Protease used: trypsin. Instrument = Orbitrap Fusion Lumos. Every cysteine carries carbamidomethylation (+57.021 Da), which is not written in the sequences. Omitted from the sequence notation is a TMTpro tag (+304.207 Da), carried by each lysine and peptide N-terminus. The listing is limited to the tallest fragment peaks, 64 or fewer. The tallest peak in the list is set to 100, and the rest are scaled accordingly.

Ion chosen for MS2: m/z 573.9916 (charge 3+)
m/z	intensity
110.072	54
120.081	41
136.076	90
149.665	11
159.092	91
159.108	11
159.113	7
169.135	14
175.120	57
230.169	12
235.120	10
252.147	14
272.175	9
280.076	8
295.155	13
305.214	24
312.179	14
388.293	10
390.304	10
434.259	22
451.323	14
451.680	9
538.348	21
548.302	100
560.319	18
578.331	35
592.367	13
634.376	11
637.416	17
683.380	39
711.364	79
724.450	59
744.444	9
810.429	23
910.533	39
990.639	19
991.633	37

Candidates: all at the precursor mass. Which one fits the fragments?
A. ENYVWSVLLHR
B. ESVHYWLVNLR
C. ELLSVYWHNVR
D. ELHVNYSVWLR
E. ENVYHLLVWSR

Answer: A, ENYVWSVLLHR.

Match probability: 99%
What each peak is: y1 = 175.120 | y2 = 312.179 | y4 = 538.348 | y5 = 637.416 | y6 = 724.450 | y7 = 910.533 | b1 = 434.259 | b2 = 548.302 | b3 = 711.364 | b4 = 810.429 | y2-17 = 295.155 | H immonium = 110.072 | Y immonium = 136.076 | W immonium = 159.092 | intact tag = 305.214